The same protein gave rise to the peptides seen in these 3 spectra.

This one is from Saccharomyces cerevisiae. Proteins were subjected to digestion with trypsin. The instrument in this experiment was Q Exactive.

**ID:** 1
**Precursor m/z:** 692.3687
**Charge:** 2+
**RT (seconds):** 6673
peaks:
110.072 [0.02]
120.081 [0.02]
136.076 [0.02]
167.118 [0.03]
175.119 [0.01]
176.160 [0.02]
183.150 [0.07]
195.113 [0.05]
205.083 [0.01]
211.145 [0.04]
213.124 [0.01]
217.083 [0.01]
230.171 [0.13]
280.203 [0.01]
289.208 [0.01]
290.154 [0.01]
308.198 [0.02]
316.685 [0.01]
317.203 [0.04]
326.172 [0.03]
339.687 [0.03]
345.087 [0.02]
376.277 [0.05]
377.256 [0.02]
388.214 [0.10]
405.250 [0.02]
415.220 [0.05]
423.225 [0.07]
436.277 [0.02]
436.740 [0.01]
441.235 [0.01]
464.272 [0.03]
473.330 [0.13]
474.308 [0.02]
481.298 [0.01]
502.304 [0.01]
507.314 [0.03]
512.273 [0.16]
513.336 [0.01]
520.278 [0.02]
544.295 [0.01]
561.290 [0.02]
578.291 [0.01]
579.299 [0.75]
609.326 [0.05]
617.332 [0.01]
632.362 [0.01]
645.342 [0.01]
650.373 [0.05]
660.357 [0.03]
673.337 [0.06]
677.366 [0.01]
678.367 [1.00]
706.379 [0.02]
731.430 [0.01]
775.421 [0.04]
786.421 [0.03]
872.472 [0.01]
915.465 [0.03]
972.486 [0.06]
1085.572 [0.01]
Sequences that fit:
#1 [TMT6plex]-SFDVPPPPIDA (prob. 99%)
Peak assignments: {"y_2": 205.083, "y_4": 415.220, "y_5": 512.273, "y_6": 609.326, "y_7": 706.379, "b_1": 317.203, "b_2": 464.272, "b_3": 579.299, "b_4": 678.367, "b_5": 775.421, "b_6": 872.472, "b_3-H2O": 561.290, "b_4-H2O": 660.357, "a_1": 289.208, "a_2": 436.277, "a_4": 650.373, "internal-PP-CO": 167.118, "internal-PI-CO": 183.150, "internal-PP": 195.113, "internal-PI": 211.145, "internal-PPI": 308.198, "internal-PID": 326.172, "internal-PPPI": 405.250, "internal-PPID": 423.225, "internal-PPPPI": 502.304, "internal-PPPID": 520.278, "internal-PPPPID": 617.332, "imm(F)": 120.081, "intact tag": 230.171}

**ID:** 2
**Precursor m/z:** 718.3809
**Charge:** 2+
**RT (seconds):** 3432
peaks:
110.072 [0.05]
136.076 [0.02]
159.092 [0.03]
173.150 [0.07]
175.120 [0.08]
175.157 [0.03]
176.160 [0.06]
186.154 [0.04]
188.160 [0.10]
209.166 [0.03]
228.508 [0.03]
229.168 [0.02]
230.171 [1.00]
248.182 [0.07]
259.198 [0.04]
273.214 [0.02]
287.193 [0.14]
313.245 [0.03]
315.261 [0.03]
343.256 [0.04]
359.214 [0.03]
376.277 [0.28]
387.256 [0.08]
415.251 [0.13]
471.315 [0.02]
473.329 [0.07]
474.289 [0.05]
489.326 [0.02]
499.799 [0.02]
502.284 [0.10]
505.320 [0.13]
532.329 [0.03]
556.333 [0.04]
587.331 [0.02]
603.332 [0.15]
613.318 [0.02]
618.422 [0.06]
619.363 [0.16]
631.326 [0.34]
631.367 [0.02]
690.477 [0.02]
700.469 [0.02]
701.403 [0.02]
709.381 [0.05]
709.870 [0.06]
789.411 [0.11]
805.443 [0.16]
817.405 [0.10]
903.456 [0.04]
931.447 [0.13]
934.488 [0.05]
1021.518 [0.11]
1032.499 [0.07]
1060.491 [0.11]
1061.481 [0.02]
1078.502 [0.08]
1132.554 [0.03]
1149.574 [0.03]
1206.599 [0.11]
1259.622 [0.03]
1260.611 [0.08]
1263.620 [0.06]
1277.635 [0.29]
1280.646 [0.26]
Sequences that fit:
#1 [TMT6plex]-GQSEWNEK[TMT6plex] (prob. 99%)
Peak assignments: {"y_1": 376.277, "y_2": 505.320, "y_3": 619.363, "y_4": 805.443, "y_5": 934.488, "y_6": 1021.518, "y_7": 1149.574, "b_1": 287.193, "b_2": 415.251, "b_3": 502.284, "b_4": 631.326, "b_5": 817.405, "b_6": 931.447, "b_7": 1060.491, "y_7-NH3": 1132.554, "b_4-H2O": 613.318, "a_1": 259.198, "a_2": 387.256, "a_3": 474.289, "a_4": 603.332, "a_5": 789.411, "a_6": 903.456, "a_7": 1032.499, "precursor-H2O²⁺": 709.381, "precursor-NH3²⁺": 709.870, "imm(W)": 159.092, "intact tag": 230.171}

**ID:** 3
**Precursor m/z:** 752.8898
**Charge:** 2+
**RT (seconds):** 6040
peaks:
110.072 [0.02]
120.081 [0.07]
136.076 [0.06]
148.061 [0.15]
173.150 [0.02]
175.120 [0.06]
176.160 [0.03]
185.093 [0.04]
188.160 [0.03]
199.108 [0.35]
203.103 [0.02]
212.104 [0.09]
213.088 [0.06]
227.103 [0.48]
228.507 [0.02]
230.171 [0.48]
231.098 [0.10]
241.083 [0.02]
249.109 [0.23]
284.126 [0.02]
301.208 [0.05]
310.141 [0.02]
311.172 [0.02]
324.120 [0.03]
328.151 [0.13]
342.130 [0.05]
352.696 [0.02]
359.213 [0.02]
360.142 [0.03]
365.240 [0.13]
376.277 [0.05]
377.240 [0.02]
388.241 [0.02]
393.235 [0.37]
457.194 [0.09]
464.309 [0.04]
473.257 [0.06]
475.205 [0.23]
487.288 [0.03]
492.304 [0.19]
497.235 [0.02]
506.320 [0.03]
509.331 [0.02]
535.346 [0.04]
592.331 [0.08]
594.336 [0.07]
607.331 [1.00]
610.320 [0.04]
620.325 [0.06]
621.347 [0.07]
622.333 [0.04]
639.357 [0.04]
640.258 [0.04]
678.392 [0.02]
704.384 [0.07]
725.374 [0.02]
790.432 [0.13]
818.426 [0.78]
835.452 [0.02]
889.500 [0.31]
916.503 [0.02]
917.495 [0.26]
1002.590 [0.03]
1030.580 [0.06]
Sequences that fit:
#1 [TMT6plex]-YVDPNVLPETE (prob. 99%)
Peak assignments: {"y_1": 148.061, "y_2": 249.109, "y_4": 475.205, "b_1": 393.235, "b_2": 492.304, "b_3": 607.331, "b_4": 704.384, "b_5": 818.426, "b_6": 917.495, "b_7": 1030.580, "y_2-H2O": 231.098, "y_3-H2O": 360.142, "y_4-H2O": 457.194, "a_1": 365.240, "a_2": 464.309, "a_5": 790.432, "a_6": 889.500, "a_7": 1002.590, "internal-DP-CO": 185.093, "internal-PE-CO": 199.108, "internal-PN": 212.104, "internal-DP": 213.088, "internal-PE": 227.103, "internal-PET-H2O": 310.141, "internal-PNV": 311.172, "internal-PET": 328.151, "imm(Y)": 136.076, "intact tag": 230.171}

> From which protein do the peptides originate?
Phosphoglycerate mutase 1 (GPM1, P00950).

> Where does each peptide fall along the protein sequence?
GQSEWNEK (10-17), SFDVPPPPIDA (116-126), YVDPNVLPETE (140-150).

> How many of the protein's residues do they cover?
That is 30 of 247 residues, so 12%.